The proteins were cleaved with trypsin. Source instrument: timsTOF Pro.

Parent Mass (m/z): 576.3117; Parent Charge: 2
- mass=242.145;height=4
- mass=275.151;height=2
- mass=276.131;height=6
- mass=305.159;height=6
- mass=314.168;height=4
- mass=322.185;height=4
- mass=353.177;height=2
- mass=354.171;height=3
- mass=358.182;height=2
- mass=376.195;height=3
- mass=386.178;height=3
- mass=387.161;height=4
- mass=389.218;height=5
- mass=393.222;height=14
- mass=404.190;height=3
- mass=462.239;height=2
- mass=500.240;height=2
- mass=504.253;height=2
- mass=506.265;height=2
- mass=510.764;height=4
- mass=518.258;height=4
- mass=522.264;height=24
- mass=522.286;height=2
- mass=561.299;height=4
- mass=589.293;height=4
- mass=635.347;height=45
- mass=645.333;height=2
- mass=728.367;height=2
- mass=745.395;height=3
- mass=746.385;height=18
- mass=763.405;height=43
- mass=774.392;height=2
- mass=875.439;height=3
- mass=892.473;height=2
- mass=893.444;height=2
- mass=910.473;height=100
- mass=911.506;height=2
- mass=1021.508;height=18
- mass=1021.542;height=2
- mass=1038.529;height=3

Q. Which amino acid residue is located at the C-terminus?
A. It is arginine (R).

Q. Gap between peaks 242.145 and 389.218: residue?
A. The spacing comes out at 147.073. That corresponds to phenylalanine (F), residue mass 147.068.

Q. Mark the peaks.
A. y2 at 322.185 | y3 at 393.222 | y4 at 522.264 | y5 at 635.347 | y6 at 763.405 | y7 at 910.473 | y8 at 1038.529 | b2 at 242.145 | b3 at 389.218 | y2-NH3 at 305.159 | y3-NH3 at 376.195 | y4-H2O at 504.253 | y6-H2O at 745.395 | y6-NH3 at 746.385 | y7-NH3 at 893.444 | y8-NH3 at 1021.508 | y8-H2O²⁺ at 510.764 | QF internal at 276.131 | LEA internal at 314.168 | QFQ internal at 404.190 | FQLE internal at 518.258

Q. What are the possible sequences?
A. LQFQLEAFR
Certainty: 0.98
Other possibilities: nothing close